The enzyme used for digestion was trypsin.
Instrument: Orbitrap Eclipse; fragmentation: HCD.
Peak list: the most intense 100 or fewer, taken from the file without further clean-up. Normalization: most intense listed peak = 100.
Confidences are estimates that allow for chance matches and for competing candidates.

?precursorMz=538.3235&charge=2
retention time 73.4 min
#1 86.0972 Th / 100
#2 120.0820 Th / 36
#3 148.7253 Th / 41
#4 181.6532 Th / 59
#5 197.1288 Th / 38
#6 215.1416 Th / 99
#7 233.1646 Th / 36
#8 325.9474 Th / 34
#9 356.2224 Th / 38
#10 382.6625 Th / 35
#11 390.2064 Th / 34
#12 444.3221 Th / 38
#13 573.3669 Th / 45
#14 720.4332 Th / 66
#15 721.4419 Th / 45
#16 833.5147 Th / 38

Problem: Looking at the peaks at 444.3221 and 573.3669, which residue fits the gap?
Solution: The step is 129.0448; glutamate (E) has residue mass 129.0426 and matches it.

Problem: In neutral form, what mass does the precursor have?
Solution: The neutral mass is 1074.632 Da, from (m/z − 1.00728) × 2.

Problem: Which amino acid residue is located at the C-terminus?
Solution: K, that is, lysine.

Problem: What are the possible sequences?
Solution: EILFELLAK
Estimated confidence: 0.99
Alternatives: -

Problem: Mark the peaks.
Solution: 86.0972 is Imm-L/I | 120.0820 is Imm-F | 215.1416 is a2 | 356.2224 is b3 | 390.2064 is internal-LFE | 444.3221 is y4 | 573.3669 is y5 | 720.4332 is y6 | 721.4419 is y6 isotope | 833.5147 is y7

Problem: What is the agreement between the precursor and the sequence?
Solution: Calculated m/z 538.3235 implies an error of 0.0 ppm.

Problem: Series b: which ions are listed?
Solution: b3.

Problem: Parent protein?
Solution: Glutamyl-tRNA(Gln) amidotransferase subunit B, chloroplastic/mitochondrial (GATB, Q9FV81), residues 462 to 470.

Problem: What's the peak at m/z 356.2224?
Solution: The m/z 356.2224 peak is b3, meaning the first 3 residues (EIL), charge 1+.